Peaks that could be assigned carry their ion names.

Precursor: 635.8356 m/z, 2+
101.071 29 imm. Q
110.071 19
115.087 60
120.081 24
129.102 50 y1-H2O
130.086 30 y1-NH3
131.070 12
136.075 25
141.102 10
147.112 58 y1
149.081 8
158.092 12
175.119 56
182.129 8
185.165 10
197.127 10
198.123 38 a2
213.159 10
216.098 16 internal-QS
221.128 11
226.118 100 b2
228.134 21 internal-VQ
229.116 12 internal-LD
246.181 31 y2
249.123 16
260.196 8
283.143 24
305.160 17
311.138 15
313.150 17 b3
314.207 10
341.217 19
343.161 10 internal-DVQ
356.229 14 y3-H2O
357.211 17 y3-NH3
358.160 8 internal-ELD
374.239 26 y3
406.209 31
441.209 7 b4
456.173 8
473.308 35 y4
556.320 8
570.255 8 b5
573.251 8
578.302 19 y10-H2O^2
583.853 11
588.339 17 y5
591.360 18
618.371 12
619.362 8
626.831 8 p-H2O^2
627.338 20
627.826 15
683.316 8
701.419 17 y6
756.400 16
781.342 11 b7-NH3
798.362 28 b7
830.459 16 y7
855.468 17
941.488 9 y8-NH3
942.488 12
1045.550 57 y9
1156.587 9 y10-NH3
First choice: PQSQELDVQVK
Probability correct: 0.99
Other candidates: nothing close
Formula: C54H91N15O20
Calculated mass: 1269.6565 Da
Matched intensity: 55%
Bond coverage: 9 of 10
Protein: Extended synaptotagmin-1 (ESYT1, Q9BSJ8)

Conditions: The sample was sourced from Homo sapiens. Sample details: run type: fraction series; strain: MHCC97H; material: cells; health: hepatocellular carcinoma; method: Q Exactive, data-dependent LC-MS/MS. For these spectra the fragmentation method was HCD.